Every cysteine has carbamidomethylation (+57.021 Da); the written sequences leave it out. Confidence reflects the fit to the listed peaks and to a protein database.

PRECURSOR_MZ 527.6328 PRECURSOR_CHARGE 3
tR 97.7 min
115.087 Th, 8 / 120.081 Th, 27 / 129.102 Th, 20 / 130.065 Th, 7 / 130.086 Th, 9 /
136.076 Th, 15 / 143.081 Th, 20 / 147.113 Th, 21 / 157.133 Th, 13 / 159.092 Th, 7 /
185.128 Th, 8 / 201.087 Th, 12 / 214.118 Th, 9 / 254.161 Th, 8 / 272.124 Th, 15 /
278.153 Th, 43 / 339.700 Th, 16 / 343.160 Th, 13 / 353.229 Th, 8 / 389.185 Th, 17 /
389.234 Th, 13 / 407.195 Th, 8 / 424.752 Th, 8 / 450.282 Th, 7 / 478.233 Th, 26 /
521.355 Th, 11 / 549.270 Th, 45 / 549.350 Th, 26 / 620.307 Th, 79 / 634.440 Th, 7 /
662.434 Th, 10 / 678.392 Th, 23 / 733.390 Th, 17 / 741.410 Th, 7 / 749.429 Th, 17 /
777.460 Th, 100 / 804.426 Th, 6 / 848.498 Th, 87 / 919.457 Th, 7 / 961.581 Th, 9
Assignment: VPRPVLDALAAAEMK
Certainty: confident
Error: +0.6 ppm | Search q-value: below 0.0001 | From protein: Hypoxia up-regulated protein 1 (hyou1, A0A8C4DSY5) | Protein positions: 350-364 | Observed mass: 1579.877 Da | Stretches of unproven order: P2-R3
Fragment annotation:
  115.087 int AA-CO
  129.102 y1-H2O
  130.086 y1-NH3
  143.081 int AA
  147.113 y1
  157.133 int AL-CO
  185.128 int AL
  201.087 int AE
  214.118 int AAA
  254.161 int PR
  272.124 int AAE
  278.153 y2
  343.160 int AAAE
  353.229 b3
  389.185 y3-H2O
  389.234 b7++
  407.195 y3
  424.752 b8++
  450.282 b4
  478.233 y4
  521.355 a5
  549.270 y5
  549.350 b5
  620.307 y6
  634.440 a6
  662.434 b6
  678.392 int PRPVLD
  733.390 y7
  741.410 y14++
  777.460 b7
  804.426 y8
  848.498 b8
  919.457 y9
  961.581 b9

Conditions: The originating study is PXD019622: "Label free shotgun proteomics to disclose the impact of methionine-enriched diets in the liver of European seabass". The biological material was derived from Dicentrarchus labrax. Sample conditions: material: liver; time: 85 days of feeding. Proteins were digested with trypsin. Note that the instrument was Q Exactive.